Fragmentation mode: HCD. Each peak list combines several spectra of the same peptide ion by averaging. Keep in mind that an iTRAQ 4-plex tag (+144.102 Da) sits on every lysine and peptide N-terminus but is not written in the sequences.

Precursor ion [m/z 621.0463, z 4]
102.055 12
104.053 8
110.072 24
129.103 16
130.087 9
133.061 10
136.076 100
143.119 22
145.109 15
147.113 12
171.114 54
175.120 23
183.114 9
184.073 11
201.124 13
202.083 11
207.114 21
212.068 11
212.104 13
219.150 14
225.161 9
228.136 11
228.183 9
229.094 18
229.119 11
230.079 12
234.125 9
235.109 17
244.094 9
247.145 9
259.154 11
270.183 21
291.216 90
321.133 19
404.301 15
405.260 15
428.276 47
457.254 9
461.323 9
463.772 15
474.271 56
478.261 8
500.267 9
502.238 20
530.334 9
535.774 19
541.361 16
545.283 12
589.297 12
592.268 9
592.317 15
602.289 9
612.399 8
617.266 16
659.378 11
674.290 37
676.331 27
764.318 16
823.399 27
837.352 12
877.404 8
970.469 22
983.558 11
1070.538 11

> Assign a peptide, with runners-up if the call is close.
NNENGYSNNFLDDNNALHK - high

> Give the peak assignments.
102.055 = immonium E, 110.072 = immonium H, 136.076 = immonium Y, 145.109 = whole tag, 259.154 = b1, 291.216 = y1, 428.276 = y2, 478.261 = y7²⁺, 502.238 = b3, 535.774 = y8²⁺, 541.361 = y3, 592.317 = y9²⁺, 612.399 = y4, 1070.538 = y8

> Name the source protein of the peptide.
Putative E3 ubiquitin-protein ligase protein PFF1365c (PFF1365c, C6KTB7), residues 7300 to 7318.

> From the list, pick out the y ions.
y1, y2, y3, y4, y7, y8 and y9.